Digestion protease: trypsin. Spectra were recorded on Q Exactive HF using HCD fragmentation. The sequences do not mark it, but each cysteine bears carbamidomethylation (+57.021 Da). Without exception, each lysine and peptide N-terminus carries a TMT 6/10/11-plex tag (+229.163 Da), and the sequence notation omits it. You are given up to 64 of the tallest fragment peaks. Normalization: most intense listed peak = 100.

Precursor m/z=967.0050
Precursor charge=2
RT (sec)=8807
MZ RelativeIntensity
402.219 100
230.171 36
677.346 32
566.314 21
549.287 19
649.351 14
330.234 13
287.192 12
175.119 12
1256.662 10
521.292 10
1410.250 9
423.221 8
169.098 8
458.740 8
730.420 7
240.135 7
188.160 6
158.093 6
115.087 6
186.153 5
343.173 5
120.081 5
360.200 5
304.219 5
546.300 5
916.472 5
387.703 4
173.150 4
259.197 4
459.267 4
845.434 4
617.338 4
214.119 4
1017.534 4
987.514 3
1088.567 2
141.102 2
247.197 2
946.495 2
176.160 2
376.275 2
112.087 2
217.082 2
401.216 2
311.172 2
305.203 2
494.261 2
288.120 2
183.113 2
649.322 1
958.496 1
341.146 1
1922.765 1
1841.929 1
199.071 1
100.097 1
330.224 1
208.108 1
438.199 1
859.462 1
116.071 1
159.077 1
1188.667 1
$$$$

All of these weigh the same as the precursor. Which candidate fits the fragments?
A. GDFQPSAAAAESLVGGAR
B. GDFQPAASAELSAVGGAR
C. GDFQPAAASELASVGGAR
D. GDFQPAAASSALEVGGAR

C, i.e. GDFQPAAASELASVGGAR. Compare the matched b and y ions: 9 for A, 15 for B, 18 for C and 15 for D.

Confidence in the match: very high, 99%
Peak assignments:
402.219	b2
230.171	tag ion
677.346	b4
549.287	b3
649.351	a4
287.192	b1
175.119	y1
1256.662	y14
521.292	a3
169.098	internal PA
730.420	y8
240.135	internal PAA
158.093	y1-17
343.173	y4-17
120.081	Imm-F
360.200	y4
546.300	y6
916.472	b7
259.197	a1
459.267	y5
845.434	b6
617.338	y7
214.119	internal AAA
1017.534	y11
987.514	b8
1088.567	y12
141.102	internal PA-28
946.495	y10
112.087	Imm-R-17
217.082	internal SE
311.172	internal PAAA
288.120	internal ASE
958.496	p-17^2+
199.071	internal SE-18
859.462	y9
159.077	internal AS